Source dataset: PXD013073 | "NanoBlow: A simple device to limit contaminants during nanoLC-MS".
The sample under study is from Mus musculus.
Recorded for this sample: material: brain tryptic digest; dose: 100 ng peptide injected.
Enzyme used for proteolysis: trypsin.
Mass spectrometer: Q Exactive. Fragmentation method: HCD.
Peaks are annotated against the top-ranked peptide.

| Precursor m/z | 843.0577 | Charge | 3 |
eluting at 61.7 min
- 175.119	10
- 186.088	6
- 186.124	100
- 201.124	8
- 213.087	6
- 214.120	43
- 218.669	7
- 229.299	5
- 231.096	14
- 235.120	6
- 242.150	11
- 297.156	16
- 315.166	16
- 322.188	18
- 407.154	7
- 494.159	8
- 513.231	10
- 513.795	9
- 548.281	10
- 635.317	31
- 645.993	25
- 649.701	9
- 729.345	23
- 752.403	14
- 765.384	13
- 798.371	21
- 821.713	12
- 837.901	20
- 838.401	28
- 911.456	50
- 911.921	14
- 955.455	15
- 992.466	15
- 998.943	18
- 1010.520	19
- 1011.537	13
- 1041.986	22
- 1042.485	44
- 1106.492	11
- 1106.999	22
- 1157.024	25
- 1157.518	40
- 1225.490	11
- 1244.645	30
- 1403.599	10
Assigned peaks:
y_1 +R: 175.119
y_2 +F: 322.188
y_4 +PE: 548.281
y_5 +S: 635.317
y_6 +Y: 798.371
y_7 +L: 911.456
y_8 +V: 1010.520
y_10 +PH: 1244.645
y_15++: 838.401
y_16++ +F: 911.921
y_17++ +S: 955.455
y_18++ +S: 998.943
y_19++ +S: 1042.485
y_20++ +E: 1106.999
y_21++ +T: 1157.518
b_2 +NV: 214.120
b_3 +T: 315.166
y_12-NH3++: 729.345
b_3-H2O: 297.156
b_5-H2O: 513.231
a_2: 186.124
int. VT: 201.124
int. N(+0.98)P: 213.087
int. TE: 231.096
int. PH: 235.120
Leading candidate: NVTESSSFSGGDN(+0.98)PHVLYSPEFR
Match confidence: likely, 80%